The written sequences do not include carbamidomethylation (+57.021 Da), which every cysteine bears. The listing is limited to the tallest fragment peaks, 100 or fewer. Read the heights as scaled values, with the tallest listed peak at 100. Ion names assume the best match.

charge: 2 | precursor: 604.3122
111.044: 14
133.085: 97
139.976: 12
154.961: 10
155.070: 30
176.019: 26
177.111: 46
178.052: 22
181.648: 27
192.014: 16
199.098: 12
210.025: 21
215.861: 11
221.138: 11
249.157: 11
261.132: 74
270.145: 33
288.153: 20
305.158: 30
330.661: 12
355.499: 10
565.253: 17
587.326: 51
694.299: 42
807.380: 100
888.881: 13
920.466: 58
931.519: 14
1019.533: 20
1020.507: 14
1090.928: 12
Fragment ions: y4 = 565.253; y5 = 694.299; y6 = 807.380; y7 = 920.466; y8 = 1019.533; b3 = 288.153; b3-H2O = 270.145
Sequences that fit:
* TSVLLEQMMR, 99%
Modified residues: none
Precursor mass error: -0.2 ppm
Intensity explained: 33%
Cleavages seen: 5 of 9
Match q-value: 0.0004
Protein match: Regulator of nonsense transcripts 2 (UPF2, Q9HAU5)
Residues: 724-733
Precursor neutral mass: 1206.610 Da
Order taken from the database: T1-S2, Q7-R10

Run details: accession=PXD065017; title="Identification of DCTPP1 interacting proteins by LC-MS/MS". The origin of the sample is Homo sapiens. Recorded for this sample: strain: HTR-8/SVneo; material: cell lysate; treatment: anti-HA immunoprecipitation; extract: anti-HA immunoprecipitate, in-gel tryptic digest. The proteins had been digested by trypsin. The measurements were made on Orbitrap Eclipse. The peak lists were processed by MaxQuant, which moves fragments of known charge to their 1+ m/z.